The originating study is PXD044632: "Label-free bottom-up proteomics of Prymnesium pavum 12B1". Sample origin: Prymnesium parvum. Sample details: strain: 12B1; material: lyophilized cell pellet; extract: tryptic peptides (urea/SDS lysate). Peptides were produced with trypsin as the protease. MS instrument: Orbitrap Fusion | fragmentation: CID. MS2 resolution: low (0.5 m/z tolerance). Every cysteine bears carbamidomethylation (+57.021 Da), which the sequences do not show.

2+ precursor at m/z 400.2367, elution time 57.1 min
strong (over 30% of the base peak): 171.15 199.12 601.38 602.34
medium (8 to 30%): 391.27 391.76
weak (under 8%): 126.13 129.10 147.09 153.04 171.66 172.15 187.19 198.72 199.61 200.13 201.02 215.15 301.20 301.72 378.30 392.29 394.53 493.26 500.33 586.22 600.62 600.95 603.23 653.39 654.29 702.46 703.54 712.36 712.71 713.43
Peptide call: PTPLPFK
Reliability: fairly high
Other possibilities: none in contention
PTMs: none
Theoretical neutral mass: 798.4640 Da
Bond coverage: 3 of 6
Taxon: Prymnesium parvum
Fragment ions: y5 at 601.38 | b2 at 199.12 | a2 at 171.15 | y5++ at 301.20 | y6 at 702.46 | b6 at 653.39 | y1 at 147.09